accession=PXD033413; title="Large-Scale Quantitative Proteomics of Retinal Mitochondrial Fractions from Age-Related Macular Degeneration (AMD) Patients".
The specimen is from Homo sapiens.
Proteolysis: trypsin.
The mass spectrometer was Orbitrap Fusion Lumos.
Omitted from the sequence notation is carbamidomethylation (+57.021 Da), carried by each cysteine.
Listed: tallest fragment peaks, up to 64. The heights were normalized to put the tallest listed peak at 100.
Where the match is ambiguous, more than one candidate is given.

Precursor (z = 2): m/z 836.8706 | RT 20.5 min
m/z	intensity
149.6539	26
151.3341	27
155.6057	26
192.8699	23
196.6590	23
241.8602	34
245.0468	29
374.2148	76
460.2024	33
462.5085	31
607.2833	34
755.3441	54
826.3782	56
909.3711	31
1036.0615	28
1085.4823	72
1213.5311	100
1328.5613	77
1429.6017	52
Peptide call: DKTDGAMQAHEDAQR (confidence 99%)
Elemental formula: C65H105N23O27S
Precursor mass error: -0.3 ppm
Matched intensity: 66%
Bonds covered: 7 of 14
Protein match: Rootletin (CROCC, Q5TZA2)
Position in protein: 575-589
Organism: Homo sapiens
Neutral mass: 1671.727 Da
Ion assignments:
  374.21 y3
  460.20 b4
  607.28 y11++
  755.34 y6
  826.38 y7
  1085.48 y9
  1213.53 y11
  1328.56 y12
  1429.60 y13